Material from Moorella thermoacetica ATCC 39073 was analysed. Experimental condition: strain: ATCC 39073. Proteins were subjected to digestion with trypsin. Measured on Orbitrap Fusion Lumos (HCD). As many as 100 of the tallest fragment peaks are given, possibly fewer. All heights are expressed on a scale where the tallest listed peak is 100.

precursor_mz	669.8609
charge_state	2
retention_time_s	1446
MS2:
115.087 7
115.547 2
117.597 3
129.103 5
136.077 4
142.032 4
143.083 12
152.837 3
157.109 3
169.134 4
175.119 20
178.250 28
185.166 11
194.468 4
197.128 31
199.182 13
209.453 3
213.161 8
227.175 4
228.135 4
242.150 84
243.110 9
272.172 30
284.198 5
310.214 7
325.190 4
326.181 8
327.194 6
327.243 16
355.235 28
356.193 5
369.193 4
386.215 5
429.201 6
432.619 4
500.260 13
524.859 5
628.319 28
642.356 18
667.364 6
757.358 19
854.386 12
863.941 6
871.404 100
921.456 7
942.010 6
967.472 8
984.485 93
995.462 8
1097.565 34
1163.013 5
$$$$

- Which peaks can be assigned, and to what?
  a2 at 115.087, b2 at 143.083, y1-H2O at 157.109, y1 at 175.119, int(VI-CO) at 185.166, int(II-CO) at 199.182, int(VI) at 213.161, int(II) at 227.175, int(IN) at 228.135, b3 at 242.150, int(QN) at 243.110, y2 at 272.172, int(AVI) at 284.198, b4 at 355.235, y3-NH3 at 369.193, y3 at 386.215, y4 at 500.260, y5 at 628.319, y6 at 757.358, y7 at 871.404, y8 at 984.485, y9 at 1097.565

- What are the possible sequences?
  AAVIINEQNNPR
Reliability: 0.99
Other contenders: n/a

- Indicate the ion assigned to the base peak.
  Ion: y7. m/z: 871.404. Corresponds to the last 7 residues (NEQNNPR), charge 1+.